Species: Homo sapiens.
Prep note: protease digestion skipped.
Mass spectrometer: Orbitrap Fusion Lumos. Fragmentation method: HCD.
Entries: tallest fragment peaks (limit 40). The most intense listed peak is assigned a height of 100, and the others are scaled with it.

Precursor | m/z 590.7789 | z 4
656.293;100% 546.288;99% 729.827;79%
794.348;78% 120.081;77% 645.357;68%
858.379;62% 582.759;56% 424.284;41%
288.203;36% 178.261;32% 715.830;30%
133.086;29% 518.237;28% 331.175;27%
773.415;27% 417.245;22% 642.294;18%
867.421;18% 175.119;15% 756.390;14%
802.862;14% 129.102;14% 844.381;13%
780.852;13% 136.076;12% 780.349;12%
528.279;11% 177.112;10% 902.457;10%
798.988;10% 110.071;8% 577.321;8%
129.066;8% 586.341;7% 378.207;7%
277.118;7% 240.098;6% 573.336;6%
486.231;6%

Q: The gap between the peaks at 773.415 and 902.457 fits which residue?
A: The separation is 129.042, consistent with glutamate (E) at residue mass 129.043.

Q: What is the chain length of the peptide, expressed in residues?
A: 18 amino acid residues.

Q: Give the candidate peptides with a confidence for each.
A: VDRDRFMDEFFEQVEEIR
Conf.: firm, 99%
Runners-up: none

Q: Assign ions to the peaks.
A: y1 (175.119); y2 (288.203); y3 (417.245); y4 (546.288); y5 (645.357); y6 (773.415); y7 (902.457); b4 (486.231); b8++ (518.237); b9++ (582.759); b10++ (656.293); b11++ (729.827); b12++ (794.348); b13++ (858.379); y4-H2O (528.279); y6-NH3 (756.390); y6-H2O++ (378.207); internal EF (277.118); imm F (120.081)

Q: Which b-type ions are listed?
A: b4, b8, b9, b10, b11, b12 and b13.

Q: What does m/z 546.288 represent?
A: For m/z 546.288, the assignment is y4: the last 4 residues (EEIR), charge 1+.

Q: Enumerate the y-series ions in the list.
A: y1, y2, y3, y4, y5, y6 and y7.